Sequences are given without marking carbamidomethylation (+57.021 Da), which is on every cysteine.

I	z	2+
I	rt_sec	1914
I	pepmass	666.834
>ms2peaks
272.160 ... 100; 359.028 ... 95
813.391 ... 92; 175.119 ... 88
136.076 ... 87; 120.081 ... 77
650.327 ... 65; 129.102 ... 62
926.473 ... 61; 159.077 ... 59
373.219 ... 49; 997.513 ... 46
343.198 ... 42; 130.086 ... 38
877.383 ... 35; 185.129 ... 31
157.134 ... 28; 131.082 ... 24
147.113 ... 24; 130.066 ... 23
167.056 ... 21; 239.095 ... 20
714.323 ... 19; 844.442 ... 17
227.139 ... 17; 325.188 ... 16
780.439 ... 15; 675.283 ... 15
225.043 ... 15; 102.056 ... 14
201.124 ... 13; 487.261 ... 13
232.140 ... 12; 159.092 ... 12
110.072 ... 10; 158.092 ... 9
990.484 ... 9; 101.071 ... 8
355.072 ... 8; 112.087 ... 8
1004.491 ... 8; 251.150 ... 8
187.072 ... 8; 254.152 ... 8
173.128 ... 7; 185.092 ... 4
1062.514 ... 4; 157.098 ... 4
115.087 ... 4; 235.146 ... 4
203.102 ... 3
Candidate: SALALYYQTM[+15.9949]R [confident, 99%]
Modified residues: oxidation on M10
Intensity explained: 54%
Bond coverage: 6 of 10
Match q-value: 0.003
From protein: Nucleolar complex protein 2 (LMXM_18_1610, E9ARU5)
Position in protein: 597-607
Peak assignments: y1 = 175.119, y5 = 714.323, y6 = 877.383, y7 = 990.484, b2 = 159.077, b3 = 272.160, b4 = 343.198, y1-NH3 = 158.092, y4-CH4SO = 487.261, y5-CH4SO = 650.327, y6-CH4SO = 813.391, y7-CH4SO = 926.473, y8-CH4SO = 997.513, b3-H2O = 254.152, b4-H2O = 325.188, a2 = 131.082, Q immonium = 101.071, R-NH3 immonium = 112.087, Y immonium = 136.076

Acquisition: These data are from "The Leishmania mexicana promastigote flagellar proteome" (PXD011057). Derived from Leishmania mexicana MHOM/GT/2001/U1103. Sample details: run type: fraction series; time: promastigote stage; material: deflagellated cell bodies; extract: detergent-soluble (1% octylglucoside supernatant); fraction: gel slice 3. Digestion of the proteins employed trypsin. Instrument: Q Exactive.